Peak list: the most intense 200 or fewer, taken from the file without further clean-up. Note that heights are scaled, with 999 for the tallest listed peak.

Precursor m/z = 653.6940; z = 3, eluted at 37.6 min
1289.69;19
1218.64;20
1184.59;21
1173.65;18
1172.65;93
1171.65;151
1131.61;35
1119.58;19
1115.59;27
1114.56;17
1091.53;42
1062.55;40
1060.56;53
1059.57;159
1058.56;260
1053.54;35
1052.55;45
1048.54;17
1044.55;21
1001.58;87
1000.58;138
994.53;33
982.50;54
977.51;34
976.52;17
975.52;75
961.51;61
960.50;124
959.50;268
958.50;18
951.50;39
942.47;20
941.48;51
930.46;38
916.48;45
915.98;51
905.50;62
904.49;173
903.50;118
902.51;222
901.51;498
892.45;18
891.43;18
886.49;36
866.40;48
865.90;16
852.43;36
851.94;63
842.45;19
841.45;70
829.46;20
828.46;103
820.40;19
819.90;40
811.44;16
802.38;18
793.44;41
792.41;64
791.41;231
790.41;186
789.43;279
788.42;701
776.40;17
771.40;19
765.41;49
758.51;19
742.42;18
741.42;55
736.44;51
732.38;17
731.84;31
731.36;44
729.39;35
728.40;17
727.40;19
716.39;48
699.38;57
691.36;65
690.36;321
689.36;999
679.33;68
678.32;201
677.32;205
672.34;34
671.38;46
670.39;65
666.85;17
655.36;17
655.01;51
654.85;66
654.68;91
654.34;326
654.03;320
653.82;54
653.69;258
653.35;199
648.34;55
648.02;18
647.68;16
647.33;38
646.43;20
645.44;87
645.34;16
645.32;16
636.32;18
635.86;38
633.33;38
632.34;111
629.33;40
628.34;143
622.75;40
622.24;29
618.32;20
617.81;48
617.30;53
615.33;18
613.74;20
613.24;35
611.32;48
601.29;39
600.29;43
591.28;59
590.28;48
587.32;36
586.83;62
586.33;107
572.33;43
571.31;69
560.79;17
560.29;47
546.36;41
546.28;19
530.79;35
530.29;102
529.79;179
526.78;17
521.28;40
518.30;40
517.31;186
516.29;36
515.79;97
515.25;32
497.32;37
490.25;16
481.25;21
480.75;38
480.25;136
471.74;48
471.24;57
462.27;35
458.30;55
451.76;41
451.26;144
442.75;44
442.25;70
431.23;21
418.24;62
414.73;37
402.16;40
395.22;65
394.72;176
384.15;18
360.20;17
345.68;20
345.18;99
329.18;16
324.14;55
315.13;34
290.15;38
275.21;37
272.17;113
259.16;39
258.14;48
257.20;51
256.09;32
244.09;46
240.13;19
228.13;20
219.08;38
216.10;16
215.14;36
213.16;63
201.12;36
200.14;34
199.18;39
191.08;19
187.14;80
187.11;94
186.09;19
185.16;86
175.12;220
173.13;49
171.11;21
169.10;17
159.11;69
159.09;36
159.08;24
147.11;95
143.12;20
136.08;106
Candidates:
1. IRTALDGTTEIRAVSAER: 90%
Elemental formula: C81H143N27O29 | Calculated mass: 1958.0545 Da | Bond coverage: 8 of 17 | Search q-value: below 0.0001 | Stretches of unproven order: I1-D6, A13-E17
Peak assignments: y7 (788.42); y8 (901.51); precursor+++ isotope (654.03); y7 isotope (789.43); b10 (1058.56); precursor+++ (653.69); y8 isotope (902.51); y1 (175.12); b10++ (529.79); y7++ (394.72); b10 isotope (1059.57); b11 (1171.65); y8++ (451.26); y6 (632.34); b11++ (586.33); b8 (828.46); b10++ isotope (530.29); y9++ (515.79); b11 isotope (1172.65); y8-H2O++ (442.25); y7++ isotope (395.22); b6 (670.39); b11++ isotope (586.83); internal-AVS (258.14); y8++ isotope (451.76); b8++ (414.73); y9++ isotope (516.29); b10++ 2nd isotope (530.79); y10 (1131.61); b8 isotope (829.46); b7 (727.40); y12 (1289.69); y7-NH3 (771.40); internal-AVS-H2O (240.13); b11 2nd isotope (1173.65); precursor-H2O+++ isotope (648.02); b12-H2O++ (655.36); internal-AVSA (329.18); b8-NH3 (811.44); y12++ (645.34); precursor-H2O+++ (647.68)

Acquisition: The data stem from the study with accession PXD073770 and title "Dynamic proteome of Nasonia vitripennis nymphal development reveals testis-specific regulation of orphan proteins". Sample from Nasonia vitripennis. The peptides result from digestion with trypsin. Instrument: Q Exactive HF.